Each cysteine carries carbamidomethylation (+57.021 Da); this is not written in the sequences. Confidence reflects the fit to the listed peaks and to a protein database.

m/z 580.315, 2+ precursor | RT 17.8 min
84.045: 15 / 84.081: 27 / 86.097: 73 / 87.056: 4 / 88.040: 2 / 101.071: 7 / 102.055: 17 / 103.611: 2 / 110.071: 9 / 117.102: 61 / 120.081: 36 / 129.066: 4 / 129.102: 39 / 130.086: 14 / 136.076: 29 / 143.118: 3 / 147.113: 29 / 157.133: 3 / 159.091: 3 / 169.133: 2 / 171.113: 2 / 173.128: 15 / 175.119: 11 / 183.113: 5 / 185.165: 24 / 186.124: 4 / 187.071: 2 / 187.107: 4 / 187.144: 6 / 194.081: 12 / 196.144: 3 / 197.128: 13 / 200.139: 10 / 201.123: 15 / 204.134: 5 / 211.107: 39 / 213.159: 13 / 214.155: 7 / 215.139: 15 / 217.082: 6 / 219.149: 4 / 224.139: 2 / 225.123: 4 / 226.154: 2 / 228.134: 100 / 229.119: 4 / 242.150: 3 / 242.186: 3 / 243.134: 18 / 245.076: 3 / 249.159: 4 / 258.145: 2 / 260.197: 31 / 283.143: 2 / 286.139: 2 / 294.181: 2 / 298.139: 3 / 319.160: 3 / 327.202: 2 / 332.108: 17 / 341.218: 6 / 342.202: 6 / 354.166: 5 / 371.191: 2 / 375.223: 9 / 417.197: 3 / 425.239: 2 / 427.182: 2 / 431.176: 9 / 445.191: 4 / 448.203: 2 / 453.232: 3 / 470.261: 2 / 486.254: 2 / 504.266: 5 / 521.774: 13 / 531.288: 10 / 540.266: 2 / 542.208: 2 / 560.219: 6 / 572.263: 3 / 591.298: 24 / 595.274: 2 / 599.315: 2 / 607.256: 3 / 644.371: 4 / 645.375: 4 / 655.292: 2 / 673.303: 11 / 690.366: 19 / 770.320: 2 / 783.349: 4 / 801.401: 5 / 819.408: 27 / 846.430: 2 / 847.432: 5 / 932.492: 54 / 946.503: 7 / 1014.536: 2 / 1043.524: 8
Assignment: VQIEVSEDIK (firm)
Modified residues: none | Matched intensity: 64% | Cleavages seen: 8 of 9 | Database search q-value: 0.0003 | Source protein: CRISPR-associated protein, TM1812 family (Cthe_3215, A3DKD1) | Position in protein: 346-355 | Protein's organism: Acetivibrio thermocellus | Precursor neutral mass: 1158.615 Da | Order taken from the database: V1-Q2
Peak labels: imm E-H2O = 84.045 | imm K-NH3 = 84.081 | imm L/I = 86.097 | imm D = 88.040 | imm Q = 101.071 | imm E = 102.055 | y1-H2O = 129.102 | y1-NH3 = 130.086 | y1 = 147.113 | internal-VS = 187.107 | a2 = 200.139 | internal-EV-CO = 201.123 | b2-NH3 = 211.107 | internal-QI-CO = 214.155 | internal-IE-CO = 215.139 | internal-SE = 217.082 | internal-IE-H2O = 225.123 | b2 = 228.134 | internal-EV = 229.119 | internal-QI = 242.150 | y2-H2O = 242.186 | internal-IE = 243.134 | internal-ED = 245.076 | y2 = 260.197 | internal-SED = 332.108 | b3 = 341.218 | internal-IEV = 342.202 | internal-QIE = 371.191 | y3 = 375.223 | internal-VSED = 431.176 | internal-EVSE = 445.191 | b4-NH3 = 453.232 | b4 = 470.261 | y4-H2O = 486.254 | y4 = 504.266 | y9-H2O++ = 521.774 | y5 = 591.298 | y6 = 690.366 | y7-H2O = 801.401 | y7 = 819.408 | y8 = 932.492 | y9-NH3 = 1043.524

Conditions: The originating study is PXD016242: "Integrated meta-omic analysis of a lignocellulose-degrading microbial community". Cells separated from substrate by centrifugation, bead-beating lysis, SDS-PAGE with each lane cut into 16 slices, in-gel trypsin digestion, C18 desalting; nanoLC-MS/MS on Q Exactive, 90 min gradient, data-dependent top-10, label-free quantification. Conditions of this sample: organism: SEM1b microbial consortium (Ruminiclostridium thermocellum, Coprothermobacter proteolyticus, Methanothermobacter thermautotrophicus and others); material: cells from culture; medium: spruce cellulose medium; time: 13 h. The digesting enzyme was trypsin. Acquired on Q Exactive with HCD.